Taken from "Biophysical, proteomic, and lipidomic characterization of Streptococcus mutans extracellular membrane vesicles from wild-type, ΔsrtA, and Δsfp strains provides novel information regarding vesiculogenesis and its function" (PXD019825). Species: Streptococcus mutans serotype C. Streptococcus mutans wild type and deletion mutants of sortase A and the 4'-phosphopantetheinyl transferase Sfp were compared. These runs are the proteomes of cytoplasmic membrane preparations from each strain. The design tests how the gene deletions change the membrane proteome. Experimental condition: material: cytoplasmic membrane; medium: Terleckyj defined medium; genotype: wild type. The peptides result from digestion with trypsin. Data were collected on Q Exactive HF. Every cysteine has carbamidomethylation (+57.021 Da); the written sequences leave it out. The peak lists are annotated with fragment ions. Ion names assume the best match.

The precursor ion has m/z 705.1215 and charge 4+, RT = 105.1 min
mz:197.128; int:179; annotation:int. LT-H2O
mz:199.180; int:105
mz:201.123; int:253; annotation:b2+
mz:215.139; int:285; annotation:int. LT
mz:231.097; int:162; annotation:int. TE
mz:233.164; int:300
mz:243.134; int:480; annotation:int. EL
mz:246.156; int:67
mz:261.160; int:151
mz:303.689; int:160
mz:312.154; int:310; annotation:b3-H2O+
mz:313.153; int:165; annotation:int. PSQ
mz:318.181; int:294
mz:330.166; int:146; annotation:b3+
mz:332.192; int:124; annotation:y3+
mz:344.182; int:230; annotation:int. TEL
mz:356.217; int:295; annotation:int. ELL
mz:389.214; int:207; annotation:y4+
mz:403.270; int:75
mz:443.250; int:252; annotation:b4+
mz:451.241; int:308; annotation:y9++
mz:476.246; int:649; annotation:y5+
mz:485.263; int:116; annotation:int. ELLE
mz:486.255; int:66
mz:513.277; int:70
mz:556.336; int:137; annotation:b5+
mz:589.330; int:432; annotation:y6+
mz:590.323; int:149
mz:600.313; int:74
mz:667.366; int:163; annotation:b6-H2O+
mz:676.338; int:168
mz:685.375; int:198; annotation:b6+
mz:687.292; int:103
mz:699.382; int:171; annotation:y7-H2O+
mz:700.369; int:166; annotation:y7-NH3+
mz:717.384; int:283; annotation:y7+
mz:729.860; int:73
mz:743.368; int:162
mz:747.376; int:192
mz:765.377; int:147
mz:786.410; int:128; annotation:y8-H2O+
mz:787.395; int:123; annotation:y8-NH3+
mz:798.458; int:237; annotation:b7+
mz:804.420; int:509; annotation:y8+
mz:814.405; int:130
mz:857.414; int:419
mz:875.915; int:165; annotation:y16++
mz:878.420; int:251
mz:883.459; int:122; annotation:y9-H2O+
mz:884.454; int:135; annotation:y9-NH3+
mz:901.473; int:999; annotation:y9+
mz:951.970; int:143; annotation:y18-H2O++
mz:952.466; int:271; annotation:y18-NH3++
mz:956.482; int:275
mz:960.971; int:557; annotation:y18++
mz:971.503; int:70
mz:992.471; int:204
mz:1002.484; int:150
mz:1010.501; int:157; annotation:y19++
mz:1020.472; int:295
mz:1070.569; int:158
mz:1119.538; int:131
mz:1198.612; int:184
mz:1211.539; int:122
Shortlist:
1. VTELLELVGLTDRAENYPSQLSGGQK - 0.99
Modifications: none | Formula: C122H201N33O43 | Calculated mass: 2816.4556 Da | Precursor mass error: +0.5 ppm | Neutral mass: 2816.457 Da
Probably co-isolated: LFGIPVSGTHAHALVQAYGNDYDAFMAYAGTHK, 5+, precursor 705.34. Ions: b2+ 261.160, b3+ 318.181, y5+ 513.277, y6+ 676.338, y7+ 747.376, y8+ 878.420